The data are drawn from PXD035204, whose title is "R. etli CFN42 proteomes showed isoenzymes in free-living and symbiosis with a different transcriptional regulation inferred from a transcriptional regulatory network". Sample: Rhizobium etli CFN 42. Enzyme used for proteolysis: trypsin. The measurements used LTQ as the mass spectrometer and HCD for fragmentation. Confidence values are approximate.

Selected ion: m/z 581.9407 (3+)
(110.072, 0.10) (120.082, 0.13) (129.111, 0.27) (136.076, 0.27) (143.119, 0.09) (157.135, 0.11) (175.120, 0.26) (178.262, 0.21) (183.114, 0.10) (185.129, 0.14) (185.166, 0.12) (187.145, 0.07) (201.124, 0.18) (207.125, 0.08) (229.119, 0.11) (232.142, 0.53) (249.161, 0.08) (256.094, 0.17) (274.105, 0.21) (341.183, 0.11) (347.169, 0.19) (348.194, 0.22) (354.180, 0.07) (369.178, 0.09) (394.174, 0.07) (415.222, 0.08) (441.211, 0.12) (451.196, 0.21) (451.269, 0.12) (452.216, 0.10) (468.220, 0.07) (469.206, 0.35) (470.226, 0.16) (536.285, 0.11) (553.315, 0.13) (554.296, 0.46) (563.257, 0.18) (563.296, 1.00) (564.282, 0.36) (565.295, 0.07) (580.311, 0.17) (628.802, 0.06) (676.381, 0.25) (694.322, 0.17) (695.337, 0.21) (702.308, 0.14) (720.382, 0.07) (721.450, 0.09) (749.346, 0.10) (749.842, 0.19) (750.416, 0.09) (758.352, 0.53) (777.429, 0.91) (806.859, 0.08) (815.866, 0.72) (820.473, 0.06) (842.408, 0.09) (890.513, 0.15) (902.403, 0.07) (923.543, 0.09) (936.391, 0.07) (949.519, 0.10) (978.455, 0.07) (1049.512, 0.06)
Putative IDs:
- LDQMREEFDEYLR (confidence 0.99)
Modifications: none; Chemical formula: C75H114N20O26S; Calculated monoisotopic mass: 1742.7934 Da; Cleavages seen: 9 of 12; Protein: Hypothetical conserved protein (RHE_CH00018, Q2KE85); Residues: 124-136; Species: Rhizobium etli; Observed mass: 1742.800 Da
Assigned peaks:
(110.072, 0.10) [?] (120.082, 0.13) [Imm-F] (129.111, 0.27) [?] (136.076, 0.27) [Imm-Y] (143.119, 0.09) [?] (157.135, 0.11) [?] (175.120, 0.26) [y1] (178.262, 0.21) [?] (183.114, 0.10) [?] (185.129, 0.14) [?] (185.166, 0.12) [?] (187.145, 0.07) [?] (201.124, 0.18) [a2] (207.125, 0.08) [?] (229.119, 0.11) [b2] (232.142, 0.53) [?] (249.161, 0.08) [?] (256.094, 0.17) [?] (274.105, 0.21) [?] (341.183, 0.11) [?] (347.169, 0.19) [?] (348.194, 0.22) [?] (354.180, 0.07) [?] (369.178, 0.09) [?] (394.174, 0.07) [?] (415.222, 0.08) [?] (441.211, 0.12) [?] (451.196, 0.21) [?] (451.269, 0.12) [y3] (452.216, 0.10) [?] (468.220, 0.07) [?] (469.206, 0.35) [?] (470.226, 0.16) [?] (536.285, 0.11) [?] (553.315, 0.13) [?] (554.296, 0.46) [?] (563.257, 0.18) [?] (563.296, 1.00) [?] (564.282, 0.36) [?] (565.295, 0.07) [?] (580.311, 0.17) [y4] (628.802, 0.06) [y9^2] (676.381, 0.25) [?] (694.322, 0.17) [y10^2] (695.337, 0.21) [y5] (702.308, 0.14) [?] (720.382, 0.07) [?] (721.450, 0.09) [?] (749.346, 0.10) [y11-H2O^2] (749.842, 0.19) [y11-NH3^2] (750.416, 0.09) [?] (758.352, 0.53) [y11^2] (777.429, 0.91) [?] (806.859, 0.08) [y12-H2O^2] (815.866, 0.72) [y12^2] (820.473, 0.06) [?] (842.408, 0.09) [y6] (890.513, 0.15) [?] (902.403, 0.07) [b7] (923.543, 0.09) [?] (936.391, 0.07) [?] (949.519, 0.10) [?] (978.455, 0.07) [?] (1049.512, 0.06) [?]